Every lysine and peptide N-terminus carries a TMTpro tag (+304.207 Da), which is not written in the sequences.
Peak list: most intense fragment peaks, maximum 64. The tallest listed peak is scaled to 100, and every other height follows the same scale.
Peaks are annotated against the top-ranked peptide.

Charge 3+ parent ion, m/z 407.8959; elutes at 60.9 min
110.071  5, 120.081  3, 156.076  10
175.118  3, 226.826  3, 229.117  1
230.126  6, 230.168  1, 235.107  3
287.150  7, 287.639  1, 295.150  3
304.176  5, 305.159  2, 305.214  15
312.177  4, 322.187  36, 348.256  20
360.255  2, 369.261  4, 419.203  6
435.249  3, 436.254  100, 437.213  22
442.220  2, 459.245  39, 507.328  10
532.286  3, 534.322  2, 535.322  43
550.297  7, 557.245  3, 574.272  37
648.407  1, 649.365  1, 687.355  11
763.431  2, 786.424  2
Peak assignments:
y1 +H: 156.076
y2 +R: 312.177
y3 +F: 459.245
y3++: 230.126
y4 +D: 574.272
y4++: 287.639
y5 +I: 687.355
y6 +V: 786.424
b1 +M: 436.254
b2 +V: 535.322
b3 +I: 648.407
b4 +D: 763.431
y2-NH3: 295.150
y3-NH3: 442.220
y4-NH3: 557.245
a2: 507.328
int(ID): 229.117
int(FR): 304.176
int(DFR): 419.203
int(IDFR): 532.286
H immonium: 110.071
F immonium: 120.081
whole tag: 305.214
Possible sequences: {"MVIDFRH": 0.99}
Modifications: only the fixed ones
Chemical formula: C49[13C]7H89N13[15N]2O13S
Theoretical neutral mass: 1220.6661 Da
Error: -0.1 ppm
Bonds covered: 6 of 6
Order not shown by the fragments: none

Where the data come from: Digestion protease: trypsin. Spectra were acquired on Orbitrap Fusion Lumos.